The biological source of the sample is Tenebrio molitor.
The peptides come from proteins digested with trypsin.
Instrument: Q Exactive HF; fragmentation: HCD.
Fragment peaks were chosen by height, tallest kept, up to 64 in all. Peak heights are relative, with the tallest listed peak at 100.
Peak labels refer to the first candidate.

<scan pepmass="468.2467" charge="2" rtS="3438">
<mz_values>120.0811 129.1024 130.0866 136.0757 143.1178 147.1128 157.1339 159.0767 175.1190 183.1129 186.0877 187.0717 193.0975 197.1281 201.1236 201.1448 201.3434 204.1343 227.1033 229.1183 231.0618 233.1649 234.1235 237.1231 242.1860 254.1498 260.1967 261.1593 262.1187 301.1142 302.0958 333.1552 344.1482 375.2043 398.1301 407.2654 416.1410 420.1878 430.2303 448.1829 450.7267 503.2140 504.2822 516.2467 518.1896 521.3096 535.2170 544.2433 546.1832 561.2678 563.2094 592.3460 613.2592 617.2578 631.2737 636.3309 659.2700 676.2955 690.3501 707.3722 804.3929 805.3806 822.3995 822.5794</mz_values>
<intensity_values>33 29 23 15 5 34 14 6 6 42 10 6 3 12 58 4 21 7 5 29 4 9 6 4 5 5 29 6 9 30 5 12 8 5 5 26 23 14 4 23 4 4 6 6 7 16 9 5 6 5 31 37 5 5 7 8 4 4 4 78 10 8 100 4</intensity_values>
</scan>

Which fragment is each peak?
y1 (147.1128), y2 (260.1967), y3 (407.2654), y4 (521.3096), y4^2 (261.1593), y5 (592.3460), y6 (707.3722), y7 (822.3995), b2 (229.1183), b3 (344.1482), b6 (676.2955), y1-18 (129.1024), y1-17 (130.0866), y2-18 (242.1860), y4-17 (504.2822), y6-17 (690.3501), y7-18 (804.3929), y7-17 (805.3806), b6-17 (659.2700), a2 (201.1236), DA-28 internal (159.0767), AN internal (186.0877), DA internal (187.0717), DD internal (231.0618), NF-28 internal (234.1235), NF internal (262.1187), DAN internal (301.1142), DDA internal (302.0958), ANF internal (333.1552), NFL internal (375.2043), DDAN internal (416.1410), DANF internal (448.1829), imm F (120.0811)

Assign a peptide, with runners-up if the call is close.
- LDDANFLK, firm

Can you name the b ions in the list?
b2, b3 and b6.

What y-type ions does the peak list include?
y1, y2, y3, y4, y5, y6 and y7.

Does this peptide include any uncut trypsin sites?
Zero.

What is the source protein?
Apolipophorin (GEV33_014302, A0A8J6LD42), residues 2410 to 2417.